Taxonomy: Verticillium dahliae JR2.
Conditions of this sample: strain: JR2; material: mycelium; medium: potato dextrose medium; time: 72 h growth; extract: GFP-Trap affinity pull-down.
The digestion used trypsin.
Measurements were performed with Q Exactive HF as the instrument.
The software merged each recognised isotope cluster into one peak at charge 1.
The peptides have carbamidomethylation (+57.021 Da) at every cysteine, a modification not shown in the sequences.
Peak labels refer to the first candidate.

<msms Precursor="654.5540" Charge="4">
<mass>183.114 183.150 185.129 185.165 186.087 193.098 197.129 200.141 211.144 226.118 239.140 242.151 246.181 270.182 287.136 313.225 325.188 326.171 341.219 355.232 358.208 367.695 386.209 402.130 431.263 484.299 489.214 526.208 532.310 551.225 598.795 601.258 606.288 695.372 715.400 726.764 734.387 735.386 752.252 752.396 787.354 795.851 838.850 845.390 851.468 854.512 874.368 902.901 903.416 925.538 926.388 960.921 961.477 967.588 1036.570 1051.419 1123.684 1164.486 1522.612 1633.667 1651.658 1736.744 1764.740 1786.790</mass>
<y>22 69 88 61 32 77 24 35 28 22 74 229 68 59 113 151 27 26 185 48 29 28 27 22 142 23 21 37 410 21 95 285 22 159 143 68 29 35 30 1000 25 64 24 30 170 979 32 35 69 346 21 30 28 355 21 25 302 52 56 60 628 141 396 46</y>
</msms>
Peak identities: {"y(2) +VK": 246.181, "y(4) +GQ": 431.263, "y(5) +T": 532.310, "y(6) +Y": 695.372, "y(7) +G": 752.396, "y(8) +V": 851.468, "y(14)(2+)": 795.851, "y(15)(2+) +V": 845.390, "y(16)(2+) +D": 902.901, "b(2) +AK": 200.141, "b(6)": 601.258, "b(14)": 1522.612, "b(15) +E": 1651.658, "b(16) +L": 1764.740, "b(18)(2+) +VG": 960.921, "y(7)-H2O": 734.387, "y(7)-H2O(2+)": 367.695, "y(14)-NH3(2+)": 787.354, "y(16)-H2O": 1786.790, "b(2)-NH3": 183.114, "b(15)-H2O": 1633.667, "b(16)-NH3(2+)": 874.368, "a(16)": 1736.744, "internal PL-CO": 183.150, "internal GQ": 186.087, "internal PL": 211.144, "internal LVG": 270.182, "internal TGQ": 287.136, "internal DPL": 326.171}
Top hit: AKGDNDPLDVCEIGELVGYTGQVK + a calcium ion in place of two protons (+37.947 Da) (site open), good
Protein match: Inorganic pyrophosphatase (BJF96_g1998, A0A2J8CCJ2)
Measured neutral mass: 2614.187 Da